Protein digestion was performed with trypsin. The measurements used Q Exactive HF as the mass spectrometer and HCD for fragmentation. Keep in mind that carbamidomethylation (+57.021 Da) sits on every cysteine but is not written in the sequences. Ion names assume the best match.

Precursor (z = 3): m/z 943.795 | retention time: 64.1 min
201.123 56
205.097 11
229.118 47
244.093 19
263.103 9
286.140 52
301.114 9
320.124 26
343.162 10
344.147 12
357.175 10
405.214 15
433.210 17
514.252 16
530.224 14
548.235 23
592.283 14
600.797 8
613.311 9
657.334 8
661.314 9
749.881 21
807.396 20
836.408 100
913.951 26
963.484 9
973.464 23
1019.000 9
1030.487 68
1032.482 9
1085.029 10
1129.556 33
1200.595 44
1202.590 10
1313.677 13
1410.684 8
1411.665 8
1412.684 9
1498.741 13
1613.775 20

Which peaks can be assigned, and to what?
y6 (592.283), y8 +PF (836.408), y9 +H (973.464), y10 +G (1030.487), y11 +V (1129.556), y12 +A (1200.595), y12(2+) (600.797), y13 +I (1313.677), y13(2+) (657.334), y16 +GGA (1498.741), y16(2+) (749.881), y17 +N(deam) (1613.775), y17(2+) (807.396), y19(2+) +NV (913.951), y20(2+) +V (963.484), y22(2+) +DQ (1085.029), b2 +DL (229.118), b3 +G (286.140), b4 +F (433.210), b5 +D (548.235), b6 +L (661.314), y21-NH3(2+) (1019.000), b5-H2O (530.224), a2 (201.123), a4 (405.214), internal-GF (205.097), internal-DQ (244.093), internal-FD (263.103), internal-N(deam)GGA (301.114), internal-GFD (320.124), internal-DQV (343.162), internal-DLD (344.147), internal-LDQ (357.175)

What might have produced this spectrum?
DLGFDLDQVNVN(deam)GGAIAVGHPFGMTGAR
Estimated probability: 0.99
Other possibilities: n/a

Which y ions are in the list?
y6, y8, y9, y10, y11, y12, y13, y16, y17, y19, y20 and y22.

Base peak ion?
m/z 836.408 is due to y8, that is, the last 8 residues (PFGMTGAR), charge 1+.

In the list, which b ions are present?
b2, b3, b4, b5 and b6.

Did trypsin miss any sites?
None present.